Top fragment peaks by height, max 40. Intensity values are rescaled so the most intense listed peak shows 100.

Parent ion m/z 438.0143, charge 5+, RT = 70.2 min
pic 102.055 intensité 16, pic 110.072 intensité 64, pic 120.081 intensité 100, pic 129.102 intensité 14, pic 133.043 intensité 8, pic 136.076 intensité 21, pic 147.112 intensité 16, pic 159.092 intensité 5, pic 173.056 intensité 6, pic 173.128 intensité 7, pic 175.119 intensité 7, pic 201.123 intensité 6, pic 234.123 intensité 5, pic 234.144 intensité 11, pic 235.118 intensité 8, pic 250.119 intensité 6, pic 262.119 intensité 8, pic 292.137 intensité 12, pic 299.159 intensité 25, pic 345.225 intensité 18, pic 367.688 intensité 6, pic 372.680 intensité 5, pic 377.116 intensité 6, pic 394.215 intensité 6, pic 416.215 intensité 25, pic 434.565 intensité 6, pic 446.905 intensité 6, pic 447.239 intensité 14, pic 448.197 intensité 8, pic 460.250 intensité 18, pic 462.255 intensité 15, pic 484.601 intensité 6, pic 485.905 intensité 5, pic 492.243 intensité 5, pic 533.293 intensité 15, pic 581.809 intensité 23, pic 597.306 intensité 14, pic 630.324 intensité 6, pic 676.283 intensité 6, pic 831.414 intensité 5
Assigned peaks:
102.055 → E immonium
110.072 → H immonium
133.043 → a1
173.056 → int(DG)
175.119 → y1
235.118 → int(PH)
299.159 → y5^2
345.225 → y3
367.688 → y6^2
377.116 → b3
394.215 → y10^3
416.215 → y7^2
446.905 → y12^3
460.250 → y4
484.601 → y13^3
581.809 → y10-H2O^2
597.306 → y5
831.414 → y7
Peptide candidates:
1. C(+57.02)TDAGTELTGHLVPHHDGLR	0.99
Molecular formula: C91H144N30O31S
Precursor error: +0.8 ppm
Matched intensity: 48%
Backbone bonds with an ion: 10 of 19
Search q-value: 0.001
Precursor neutral mass: 2185.035 Da
Stretches of unproven order: C1-D3, A4-E7, T9-G10, H11-V13, G18-L19

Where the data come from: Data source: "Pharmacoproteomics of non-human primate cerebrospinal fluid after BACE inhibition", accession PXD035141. The sample analysed here came from Macaca mulatta. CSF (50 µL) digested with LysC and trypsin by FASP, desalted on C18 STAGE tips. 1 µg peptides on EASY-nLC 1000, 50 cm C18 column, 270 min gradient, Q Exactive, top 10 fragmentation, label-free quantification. Sample conditions: material: cerebrospinal fluid. The enzyme used for digestion was trypsin. Mass spectrometer Q Exactive, fragmentation HCD.